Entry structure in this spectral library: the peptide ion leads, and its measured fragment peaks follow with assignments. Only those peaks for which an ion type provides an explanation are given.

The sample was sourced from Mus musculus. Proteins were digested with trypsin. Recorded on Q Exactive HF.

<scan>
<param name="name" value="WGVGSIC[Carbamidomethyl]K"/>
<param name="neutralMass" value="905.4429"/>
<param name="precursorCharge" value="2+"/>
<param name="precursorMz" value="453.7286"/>
<mz>720.370 663.347 564.284 507.264 489.245 420.226 307.143 244.109 159.092 147.113 129.102</mz>
<rel_int>175 290 185 44 39 94 407 183 1000 579 652</rel_int>
<ann>"y7" "y6" "y5" "y4" "y4-18" "y3" "y2" "b2" "imm W" "y1" "y1-18"</ann>
</scan>
Conf.: confident, 99%